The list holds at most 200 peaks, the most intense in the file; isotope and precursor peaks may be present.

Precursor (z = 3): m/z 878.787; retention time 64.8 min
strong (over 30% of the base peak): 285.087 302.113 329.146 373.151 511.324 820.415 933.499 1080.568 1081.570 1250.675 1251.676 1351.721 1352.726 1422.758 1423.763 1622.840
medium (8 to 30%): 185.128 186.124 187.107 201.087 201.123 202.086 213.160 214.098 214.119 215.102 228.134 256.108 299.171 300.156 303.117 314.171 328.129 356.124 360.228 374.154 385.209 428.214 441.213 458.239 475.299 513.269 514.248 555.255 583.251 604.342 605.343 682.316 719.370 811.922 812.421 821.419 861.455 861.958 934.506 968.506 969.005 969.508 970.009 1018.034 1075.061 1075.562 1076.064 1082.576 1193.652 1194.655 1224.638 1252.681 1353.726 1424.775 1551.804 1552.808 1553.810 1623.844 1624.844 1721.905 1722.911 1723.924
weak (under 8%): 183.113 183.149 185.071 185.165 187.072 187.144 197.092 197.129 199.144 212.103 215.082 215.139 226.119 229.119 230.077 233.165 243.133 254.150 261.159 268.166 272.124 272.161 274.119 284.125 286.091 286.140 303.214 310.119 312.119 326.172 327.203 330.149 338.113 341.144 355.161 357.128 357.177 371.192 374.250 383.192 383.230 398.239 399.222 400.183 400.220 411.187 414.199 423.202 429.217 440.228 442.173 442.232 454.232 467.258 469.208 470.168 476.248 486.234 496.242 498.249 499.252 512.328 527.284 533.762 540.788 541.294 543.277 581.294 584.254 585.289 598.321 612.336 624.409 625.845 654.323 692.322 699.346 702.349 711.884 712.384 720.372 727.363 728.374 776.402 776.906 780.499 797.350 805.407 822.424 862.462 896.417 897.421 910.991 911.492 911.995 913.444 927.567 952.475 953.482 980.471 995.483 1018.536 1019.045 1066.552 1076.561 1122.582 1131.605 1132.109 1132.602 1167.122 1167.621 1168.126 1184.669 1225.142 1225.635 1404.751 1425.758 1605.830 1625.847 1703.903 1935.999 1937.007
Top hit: WDAINVDVVAEATGLFLTDETARK (confidence 99%)
PTMs: none
Chemical formula: C117H184N30O39
Matched intensity: 77%
Backbone bonds with an ion: 22 of 23
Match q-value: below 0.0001
Protein: Glyceraldehyde-3-phosphate dehydrogenase (gap, B6ENP0)
Protein's organism: Aliivibrio salmonicida
Neutral mass: 2633.339 Da
Order taken from the database: R23-K24
Fragment assignments: 185.128 [internal-AI] | 186.124 [internal-NV-CO] | 187.072 [internal-DA] | 187.107 [internal-VD-CO] | 187.144 [internal-LT-CO] | 197.129 [internal-LT-H2O] | 199.144 [internal-VV] | 201.087 [internal-AE] | 214.119 [internal-NV] | 215.102 [internal-VD] | 215.139 [internal-LT] | 228.134 [internal-IN] | 233.165 [internal-LF-CO] | 254.150 [internal-TGL-H2O] | 261.159 [internal-LF] | 272.124 [internal-AEA] | 272.161 [internal-TGL] | 274.119 [a2] | 299.171 [internal-AIN] | 300.156 [internal-DAI] | 302.113 [b2] | 303.117 [b2 iso1] | 303.214 [y2] | 314.171 [internal-VDV] | 327.203 [internal-INV] | 329.146 [internal-NVD] | 330.149 [internal-NVD iso1] | 371.192 [internal-VAEA] | 373.151 [b3] | 374.154 [b3 iso1] | 374.250 [y3] | 385.209 [internal-DVVA] | 398.239 [internal-AINV] | 399.222 [internal-VVAE] | 414.199 [internal-DAIN] | 428.214 [internal-NVDV] | 429.217 [internal-NVDV iso1] | 442.232 [internal-INVD] | 458.239 [a4] | 467.258 [y8++] | 475.299 [y4] | 486.234 [b4] | 540.788 [y9++] | 541.294 [y9++ iso1] | 583.251 [b5-NH3] | 584.254 [b5-NH3 iso1] | 604.342 [y5] | 605.343 [y5 iso1] | 625.845 [y11++] | 682.316 [b6-NH3] | 699.346 [b6] | 702.349 [y6-NH3] | 711.884 [y13++] | 712.384 [y13++ iso1] | 719.370 [y6] | 720.372 [y6 iso1] | 776.402 [y14++] | 776.906 [y14++ iso1] | 797.350 [b7-NH3] | 811.922 [y15++] | 812.421 [y15++ iso1] | 820.415 [y7] | 821.419 [y7 iso1] | 822.424 [y7 iso2] | 861.455 [y16++] | 861.958 [y16++ iso1] | 862.462 [y16++ iso2] | 896.417 [b8-NH3] | 897.421 [b8-NH3 iso1] | 910.991 [y17++] | 911.492 [y17++ iso1] | 911.995 [y17++ iso2] | 913.444 [b8] | 933.499 [y8] | 934.506 [y8 iso1] | 968.506 [y18++] | 969.005 [y18++ iso1] | 969.508 [y18++ iso2] | 970.009 [y18++ iso3] | 995.483 [b9-NH3] | 1018.034 [y19++] | 1018.536 [y19++ iso1] | 1019.045 [y19++ iso2] | 1066.552 [y20-NH3++] | 1075.061 [y20++] | 1075.562 [y20++ iso1] | 1076.064 [y20++ iso2] | 1076.561 [y20++ iso3] | 1080.568 [y9] | 1081.570 [y9 iso1] | 1082.576 [y9 iso2] | 1131.605 [y21++] | 1132.109 [y21++ iso1] | 1132.602 [y21++ iso2] | 1167.122 [y22++] | 1167.621 [y22++ iso1] | 1168.126 [y22++ iso2] | 1193.652 [y10] | 1194.655 [y10 iso1] | 1224.638 [y23++] | 1225.142 [y23++ iso1] | 1225.635 [y23++ iso2] | 1250.675 [y11] | 1251.676 [y11 iso1] | 1252.681 [y11 iso2] | 1351.721 [y12] | 1352.726 [y12 iso1] | 1353.726 [y12 iso2] | 1404.751 [y13-H2O] | 1422.758 [y13] | 1423.763 [y13 iso1] | 1424.775 [y13 iso2] | 1551.804 [y14] | 1552.808 [y14 iso1] | 1553.810 [y14 iso2] | 1622.840 [y15] | 1623.844 [y15 iso1] | 1624.844 [y15 iso2] | 1625.847 [y15 iso3] | 1703.903 [y16-H2O] | 1721.905 [y16] | 1722.911 [y16 iso1] | 1723.924 [y16 iso2] | 1935.999 [y18] | 1937.007 [y18 iso1]

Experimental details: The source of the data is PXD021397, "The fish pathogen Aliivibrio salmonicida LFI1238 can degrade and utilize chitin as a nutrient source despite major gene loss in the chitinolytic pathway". organism=Aliivibrio salmonicida LFI1238. Recorded for this sample: strain: LFI1238; medium: minimal medium with 1% beta-chitin as sole carbon source; time: mid-exponential phase. Proteins were digested with trypsin. Mass spectrometer: Q Exactive. Fragmentation method: HCD.